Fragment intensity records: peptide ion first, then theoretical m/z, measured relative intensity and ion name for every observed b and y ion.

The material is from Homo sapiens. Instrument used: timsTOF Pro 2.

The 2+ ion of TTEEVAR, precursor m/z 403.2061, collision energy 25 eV
#1 (246.156, 58) [y2]
#2 (332.145, 23) [b3]
#3 (345.224, 94) [y3]
#4 (474.267, 80) [y4]
#5 (603.310, 100) [y5]
#6 (704.357, 87) [y6]

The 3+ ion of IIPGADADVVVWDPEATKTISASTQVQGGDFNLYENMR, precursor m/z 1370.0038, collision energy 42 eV
#1 (549.245, 69) [y4]
#2 (852.446, 100) [b9]
#3 (1050.583, 31) [b11]
#4 (1330.635, 86) [y24(2+)]
#5 (1333.190, 60) [b26(2+)]
#6 (1351.689, 30) [b13]
#7 (1628.783, 33) [y29(2+)]

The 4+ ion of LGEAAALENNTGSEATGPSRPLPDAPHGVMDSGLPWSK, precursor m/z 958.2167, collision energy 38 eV
#1 (300.155, 38) [b3]
#2 (371.193, 25) [b4]
#3 (513.267, 25) [b6]
#4 (626.351, 100) [b7]
#5 (630.361, 20) [y5]
#6 (755.393, 28) [b8]
#7 (774.414, 13) [y7]
#8 (847.404, 21) [y16(2+)]
#9 (983.479, 26) [b10]
#10 (1084.527, 13) [b11]